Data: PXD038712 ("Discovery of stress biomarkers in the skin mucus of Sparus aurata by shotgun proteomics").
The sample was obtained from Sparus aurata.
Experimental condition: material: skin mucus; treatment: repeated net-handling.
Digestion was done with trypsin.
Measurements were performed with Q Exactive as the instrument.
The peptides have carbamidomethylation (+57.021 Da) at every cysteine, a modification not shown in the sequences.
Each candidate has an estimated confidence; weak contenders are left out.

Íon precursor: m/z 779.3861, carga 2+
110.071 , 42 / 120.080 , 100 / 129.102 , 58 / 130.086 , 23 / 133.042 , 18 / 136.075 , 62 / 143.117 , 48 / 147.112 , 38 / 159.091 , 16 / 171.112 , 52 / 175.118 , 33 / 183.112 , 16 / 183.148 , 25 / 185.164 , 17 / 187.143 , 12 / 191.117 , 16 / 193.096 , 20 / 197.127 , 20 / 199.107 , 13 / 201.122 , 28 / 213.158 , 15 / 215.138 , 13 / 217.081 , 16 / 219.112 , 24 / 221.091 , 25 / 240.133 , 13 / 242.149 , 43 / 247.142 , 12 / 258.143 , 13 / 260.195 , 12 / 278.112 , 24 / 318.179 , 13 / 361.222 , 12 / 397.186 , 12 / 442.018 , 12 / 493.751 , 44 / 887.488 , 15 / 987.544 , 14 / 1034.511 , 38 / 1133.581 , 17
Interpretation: GYGFVDFDSPAAALK (0.90)
Modifications: none
Theoretical neutral mass: 1556.7511 Da
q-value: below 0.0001
Precursor neutral mass: 1556.758 Da
Stretches of unproven order: G1-Y2, D6-A13
Peak identities:
110.071 , 42 (?) / 120.080 , 100 (imm(F)) / 129.102 , 58 (y1-H2O) / 130.086 , 23 (y1-NH3) / 133.042 , 18 (?) / 136.075 , 62 (imm(Y)) / 143.117 , 48 (?) / 147.112 , 38 (y1) / 159.091 , 16 (?) / 171.112 , 52 (?) / 175.118 , 33 (?) / 183.112 , 16 (?) / 183.148 , 25 (?) / 185.164 , 17 (?) / 187.143 , 12 (?) / 191.117 , 16 (?) / 193.096 , 20 (a2) / 197.127 , 20 (?) / 199.107 , 13 (?) / 201.122 , 28 (?) / 213.158 , 15 (?) / 215.138 , 13 (?) / 217.081 , 16 (?) / 219.112 , 24 (?) / 221.091 , 25 (b2) / 240.133 , 13 (internal-PAA) / 242.149 , 43 (?) / 247.142 , 12 (?) / 258.143 , 13 (?) / 260.195 , 12 (y2) / 278.112 , 24 (b3) / 318.179 , 13 (?) / 361.222 , 12 (?) / 397.186 , 12 (?) / 442.018 , 12 (?) / 493.751 , 44 (?) / 887.488 , 15 (?) / 987.544 , 14 (?) / 1034.511 , 38 (y10) / 1133.581 , 17 (y11)